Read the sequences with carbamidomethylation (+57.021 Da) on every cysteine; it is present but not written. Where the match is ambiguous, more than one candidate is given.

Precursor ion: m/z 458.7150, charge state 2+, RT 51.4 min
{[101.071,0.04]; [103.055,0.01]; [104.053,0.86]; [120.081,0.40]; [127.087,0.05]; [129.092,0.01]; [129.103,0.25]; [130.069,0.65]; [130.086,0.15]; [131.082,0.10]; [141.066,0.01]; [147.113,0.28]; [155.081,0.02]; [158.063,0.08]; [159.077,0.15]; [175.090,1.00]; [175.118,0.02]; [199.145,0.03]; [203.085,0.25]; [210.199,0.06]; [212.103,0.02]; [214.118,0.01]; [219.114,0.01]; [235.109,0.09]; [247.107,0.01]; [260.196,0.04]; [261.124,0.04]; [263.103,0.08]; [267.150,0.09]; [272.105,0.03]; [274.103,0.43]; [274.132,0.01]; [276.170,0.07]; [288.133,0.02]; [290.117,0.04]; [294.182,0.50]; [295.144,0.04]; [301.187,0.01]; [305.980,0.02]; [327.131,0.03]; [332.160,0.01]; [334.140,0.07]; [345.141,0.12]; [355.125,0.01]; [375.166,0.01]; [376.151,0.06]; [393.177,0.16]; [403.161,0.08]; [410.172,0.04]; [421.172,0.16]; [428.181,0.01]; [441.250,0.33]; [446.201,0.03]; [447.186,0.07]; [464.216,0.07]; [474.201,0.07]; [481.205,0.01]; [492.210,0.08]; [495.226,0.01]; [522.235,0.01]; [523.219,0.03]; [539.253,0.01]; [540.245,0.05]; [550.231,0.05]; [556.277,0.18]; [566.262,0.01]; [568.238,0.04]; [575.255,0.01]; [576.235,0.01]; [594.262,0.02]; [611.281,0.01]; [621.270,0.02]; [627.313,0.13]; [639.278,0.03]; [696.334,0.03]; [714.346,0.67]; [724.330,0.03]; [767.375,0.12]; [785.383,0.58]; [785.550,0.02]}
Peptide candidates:
* MASADFFK, probability 0.99
Modifications: none | Molecular formula: C42H61N9O12S | Mass error: -0.6 ppm | Matched intensity: 77% | Cleavages seen: 7 of 7 | Protein: Peptidase, M20D family (CD630_10860, Q18AU1) | Organism: Clostridioides difficile | Measured neutral mass: 915.415 Da | Stretches of unproven order: none
Marked peaks: 147.113 [y1]; 294.182 [y2]; 441.250 [y3]; 556.277 [y4]; 627.313 [y5]; 714.346 [y6]; 785.383 [y7]; 203.085 [b2]; 290.117 [b3]; 129.103 [y1-H2O]; 130.086 [y1-NH3]; 276.170 [y2-H2O]; 539.253 [y4-NH3]; 696.334 [y6-H2O]; 767.375 [y7-H2O]; 272.105 [b3-H2O]; 175.090 [a2]; 131.082 [internal AS-CO]; 141.066 [internal AS-H2O]; 159.077 [internal AS]; 235.109 [internal DF-CO]; 263.103 [internal DF]; 267.150 [internal FF-CO]; 274.103 [internal SAD]; 295.144 [internal FF]; 334.140 [internal ADF]; 345.141 [internal ASAD]; 410.172 [internal DFF]; 421.172 [internal SADF]; 481.205 [internal ADFF]; 104.053 [immonium M]; 120.081 [immonium F]

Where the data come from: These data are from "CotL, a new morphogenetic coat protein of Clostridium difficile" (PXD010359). Sample organism: Clostridioides difficile 630. Recorded for this sample: strain: 630; material: spores; extract: total spore proteins, urea 8 M. Proteolysis: trypsin. Run on Q Exactive HF, fragmented with HCD.